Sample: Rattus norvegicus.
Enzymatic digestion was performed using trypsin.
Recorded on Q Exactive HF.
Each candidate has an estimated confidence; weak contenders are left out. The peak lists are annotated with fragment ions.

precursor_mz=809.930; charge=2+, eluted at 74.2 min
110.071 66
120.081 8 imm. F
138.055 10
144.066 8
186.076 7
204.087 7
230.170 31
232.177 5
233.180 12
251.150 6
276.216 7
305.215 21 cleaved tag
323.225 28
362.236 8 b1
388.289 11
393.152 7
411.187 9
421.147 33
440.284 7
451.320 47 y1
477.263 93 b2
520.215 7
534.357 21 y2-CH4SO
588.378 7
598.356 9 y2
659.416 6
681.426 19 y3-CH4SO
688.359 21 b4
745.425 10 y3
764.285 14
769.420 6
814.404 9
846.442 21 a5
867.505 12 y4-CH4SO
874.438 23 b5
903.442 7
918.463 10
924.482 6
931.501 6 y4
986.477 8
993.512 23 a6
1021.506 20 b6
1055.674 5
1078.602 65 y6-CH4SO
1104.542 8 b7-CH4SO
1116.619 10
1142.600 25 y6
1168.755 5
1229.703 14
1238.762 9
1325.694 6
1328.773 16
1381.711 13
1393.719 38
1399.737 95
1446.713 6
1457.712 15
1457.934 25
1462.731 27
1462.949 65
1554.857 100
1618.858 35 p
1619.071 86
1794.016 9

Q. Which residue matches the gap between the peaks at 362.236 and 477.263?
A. The match is aspartate (D): gap 115.027, residue mass 115.027.

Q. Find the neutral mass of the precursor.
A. M = (m/z − 1.00728) × 2 = 1617.845 Da.

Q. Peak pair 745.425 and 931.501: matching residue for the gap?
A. The spacing of 186.076 matches tryptophan (W), whose residue mass is 186.079.

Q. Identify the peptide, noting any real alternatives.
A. (tmtpro)-GDPNWFM(ox)K(tmtpro), near certain

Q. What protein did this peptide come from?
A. Transgelin (Tagln, P31232), residues 147 to 154.

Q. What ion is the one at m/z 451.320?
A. At m/z 451.320: y1, corresponding to the last residue (K), charge 1+.

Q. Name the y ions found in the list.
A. y1, y2, y3, y4 and y6.

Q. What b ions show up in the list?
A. b1, b2, b4, b5 and b6.